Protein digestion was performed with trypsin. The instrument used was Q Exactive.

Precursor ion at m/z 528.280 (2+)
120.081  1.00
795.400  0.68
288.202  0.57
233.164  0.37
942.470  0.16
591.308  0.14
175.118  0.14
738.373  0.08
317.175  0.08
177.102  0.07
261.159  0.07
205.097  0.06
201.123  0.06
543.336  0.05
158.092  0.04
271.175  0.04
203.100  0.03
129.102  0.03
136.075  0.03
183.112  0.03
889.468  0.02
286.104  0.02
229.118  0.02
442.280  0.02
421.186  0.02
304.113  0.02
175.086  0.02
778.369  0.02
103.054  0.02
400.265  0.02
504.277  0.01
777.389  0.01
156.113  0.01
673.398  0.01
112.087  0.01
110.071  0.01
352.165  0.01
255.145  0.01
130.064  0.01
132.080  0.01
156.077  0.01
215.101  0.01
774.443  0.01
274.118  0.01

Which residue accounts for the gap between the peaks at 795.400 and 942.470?
The peaks are 147.070 apart, matching phenylalanine (F) with residue mass 147.068.

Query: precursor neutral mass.
The m/z less the proton mass (1.00728), all multiplied by 2, is 1054.545 Da.

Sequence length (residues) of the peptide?
The peptide is 9 residues long.

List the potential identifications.
LFGFSTDLR
Estimated probability: 99%
Lower-ranked matches: none found

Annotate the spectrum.
y1 = 175.12, y2 = 288.20, y4 = 504.28, y5 = 591.31, y6 = 738.37, y7 = 795.40, y8 = 942.47, b2 = 261.16, y1-NH3 = 158.09, y2-NH3 = 271.18, y7-H2O = 777.39, y7-NH3 = 778.37, a2 = 233.16, internal FG-CO = 177.10, internal DL-CO = 201.12, internal FG = 205.10, internal DL = 229.12, internal STD-H2O = 286.10, internal STD = 304.11, internal FGF = 352.17, imm R-NH3 = 112.09, imm F = 120.08